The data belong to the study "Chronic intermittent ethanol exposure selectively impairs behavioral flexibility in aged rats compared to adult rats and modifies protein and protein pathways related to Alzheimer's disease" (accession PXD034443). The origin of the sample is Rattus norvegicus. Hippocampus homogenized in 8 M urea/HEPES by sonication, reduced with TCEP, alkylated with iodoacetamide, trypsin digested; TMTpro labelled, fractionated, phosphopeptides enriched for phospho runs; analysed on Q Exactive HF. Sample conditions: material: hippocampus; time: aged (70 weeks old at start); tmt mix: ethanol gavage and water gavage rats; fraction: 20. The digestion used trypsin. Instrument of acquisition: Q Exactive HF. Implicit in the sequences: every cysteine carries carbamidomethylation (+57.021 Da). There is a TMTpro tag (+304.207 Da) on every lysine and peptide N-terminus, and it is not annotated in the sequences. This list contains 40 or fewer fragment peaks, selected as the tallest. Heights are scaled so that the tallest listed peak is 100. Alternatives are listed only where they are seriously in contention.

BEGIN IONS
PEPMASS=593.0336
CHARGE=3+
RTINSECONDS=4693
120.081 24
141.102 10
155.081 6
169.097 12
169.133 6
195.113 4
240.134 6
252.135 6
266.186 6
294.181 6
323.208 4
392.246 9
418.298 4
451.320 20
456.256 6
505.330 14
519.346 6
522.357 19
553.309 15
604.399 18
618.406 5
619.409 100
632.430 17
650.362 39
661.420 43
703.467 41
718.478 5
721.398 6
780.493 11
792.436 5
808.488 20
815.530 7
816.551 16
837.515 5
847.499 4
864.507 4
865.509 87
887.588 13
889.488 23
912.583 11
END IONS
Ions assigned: 619.409 (y3), 865.509 (b6), 661.420 (b4), 120.081 (immonium F), 451.320 (y1), 808.488 (b5), 522.357 (y2), 604.399 (b3), 505.330 (b2), 169.097 (int PA), 780.493 (a5), 912.583 (y6), 141.102 (int PA-CO), 392.246 (b1), 815.530 (y5), 294.181 (int PPV), 252.135 (int GPP), 155.081 (int GP), 837.515 (a6), 718.478 (y4), 195.113 (int PP), 847.499 (b6-H2O)
Peptide: SLVGFGPPVPAK
Confidence: 0.99
Close rivals: n/a
Modified residues: only the fixed ones
Chemical formula: C72[13C]14H139N15[15N]4O20
Theoretical neutral mass: 1776.0795 Da
Error: -0.3 ppm
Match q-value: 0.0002
Observed mass: 1776.079 Da